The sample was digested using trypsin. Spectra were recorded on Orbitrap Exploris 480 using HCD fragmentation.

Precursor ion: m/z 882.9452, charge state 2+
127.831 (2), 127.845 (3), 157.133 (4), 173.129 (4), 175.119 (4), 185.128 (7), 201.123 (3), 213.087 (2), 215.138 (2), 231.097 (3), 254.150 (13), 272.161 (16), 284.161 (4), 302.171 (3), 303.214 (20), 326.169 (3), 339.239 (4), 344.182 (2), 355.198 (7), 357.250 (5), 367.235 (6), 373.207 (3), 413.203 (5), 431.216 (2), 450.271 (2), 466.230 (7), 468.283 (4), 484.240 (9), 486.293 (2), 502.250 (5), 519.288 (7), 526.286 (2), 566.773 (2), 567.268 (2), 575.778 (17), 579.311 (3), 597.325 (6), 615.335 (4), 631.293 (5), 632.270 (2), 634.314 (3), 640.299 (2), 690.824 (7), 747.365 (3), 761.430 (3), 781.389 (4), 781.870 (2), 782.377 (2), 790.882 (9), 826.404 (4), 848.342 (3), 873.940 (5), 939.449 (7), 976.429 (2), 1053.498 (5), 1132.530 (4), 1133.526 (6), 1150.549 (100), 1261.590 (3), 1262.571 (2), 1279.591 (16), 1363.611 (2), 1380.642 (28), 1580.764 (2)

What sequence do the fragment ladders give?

Precursor m/z 882.9452 at 2+ works out to 1763.876 Da neutral mass.

y fragments, read from the C-terminus, starting with one water and one proton (19.018):
y1 175.119: +156.101 = R
y2 303.214: +128.095 = K
y4 519.288: +216.074 = possibly C + L/I, or D + T, or E + S (order not shown)
y5 634.314: +115.026 = D
y6 781.389: +147.075 = F
y8 939.449: +158.060 = possibly A + S, or G + T (order not shown)
y9 1053.498: +114.049 = N
y10 1150.549: +97.051 = P
y11 1279.591: +129.042 = E
y12 1380.642: +101.051 = T
y14 1580.764: +200.122 = possibly L/I + S, or T + V (order not shown)
From the last y ion to the whole peptide (MH+): 184.12 = possibly A + L/I (order not shown)

From a start of one proton (1.007), the b ions read from the N-terminal end:
b2 185.128: +184.121 = possibly A + L/I (order not shown)
b3 272.161: +87.033 = S
b5 486.293: +214.132 = possibly L/I + T (order not shown)
b6 615.335: +129.042 = E

b 272.161 plus y 1380.642 differs from the neutral mass plus two protons by 113.09 = L/I

Combined: <184.121>SLTEPN<158.060>FD<216.074>KR. These steps give only the mass of each gap. Read L as L or I.

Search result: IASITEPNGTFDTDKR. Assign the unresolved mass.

Gap 184.121 -> IA (184.121)
Gap 158.060 -> GT (158.069)
Gap 216.074 -> TD (216.075)
Total: 1763.869 Da calculated, 1763.876 Da from the precursor.

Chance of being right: 99%
Ions assigned: 1150.549 is y10, 1380.642 is y12, 303.214 is y2, 575.778 is y10^2, 272.161 is b3, 1279.591 is y11, 254.150 is b3-H2O, 790.882 is y14^2, 185.128 is b2, 519.288 is y4, 939.449 is y8, 690.824 is y12^2, 597.325 is b6-H2O, 367.235 is b4-H2O, 1133.526 is y10-NH3, 873.940 is precursor-H2O^2, 631.293 is y11-H2O^2, 1053.498 is y9, 173.129 is int. SI-CO, 826.404 is y15^2, 175.119 is y1, 468.283 is b5-H2O, 781.389 is y6, 157.133 is a2, 284.161 is int. SIT-H2O, 615.335 is b6, 1132.530 is y10-H2O, 747.365 is y13^2, 302.171 is int. SIT, 1261.590 is y11-H2O, 326.169 is int. ITE-H2O, 231.097 is int. TE, 373.207 is int. ASIT, 634.314 is y5, 201.123 is int. SI, 1580.764 is y14, 782.377 is y14-H2O^2+i, 431.216 is int. SITE, 344.182 is int. ITE, 640.299 is y11^2, 215.138 is int. IT, 486.293 is b5, 1363.611 is y12-NH3, 781.870 is y14-H2O^2, 1262.571 is y11-NH3, 567.268 is y10-NH3^2, 566.773 is y10-H2O^2, 213.087 is int. TE-H2O, 632.270 is int. PNGTFD